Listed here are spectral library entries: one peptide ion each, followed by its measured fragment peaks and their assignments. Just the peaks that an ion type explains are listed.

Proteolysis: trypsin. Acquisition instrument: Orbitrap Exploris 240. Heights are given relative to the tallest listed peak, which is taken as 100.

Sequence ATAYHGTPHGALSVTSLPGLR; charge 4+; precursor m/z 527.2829
-----
155.081|5 "b_2-H2O"
158.092|4 "y_1-NH3"
173.092|4 "b_2"
175.119|20 "y_1"
187.108|5 "internal SV"
221.642|22 "y_4(2+)"
226.119|7 "b_3-H2O"
268.165|4 "internal LPG"
345.225|11 "y_3"
425.250|9 "y_4-NH3"
442.277|100 "y_4"
497.231|12 "b_10(2+)"
532.750|26 "b_11(2+)"
555.360|4 "y_5"
589.292|20 "b_12(2+)"
623.801|44 "b_13-H2O(2+)"
632.807|19 "b_13(2+)"
633.309|25 "b_13(2+) M+1"
642.392|15 "y_6"
673.340|12 "b_14-H2O(2+)"
682.344|4 "b_14(2+)"
702.319|5 "b_7"
723.861|11 "b_15-H2O(2+)"
-----
Assignment confidence: confident

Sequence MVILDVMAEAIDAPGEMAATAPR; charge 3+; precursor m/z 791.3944
-----
175.119|36 "y_1"
203.121|23 "a_2"
231.116|26 "b_2"
272.171|12 "y_2"
284.125|27 "internal DAP"
314.171|11 "internal EAI"
344.200|11 "b_3"
426.246|19 "y_4-H2O"
500.748|40 "y_10(2+)"
515.292|21 "y_5"
572.310|14 "b_5"
586.331|20 "y_6"
671.382|15 "b_6"
717.371|15 "y_7"
846.410|13 "y_8"
903.433|30 "y_9"
1000.477|100 "y_10"
1002.493|16 "b_9"
1071.530|21 "y_11"
1186.555|20 "y_12"
-----
Assignment confidence: confident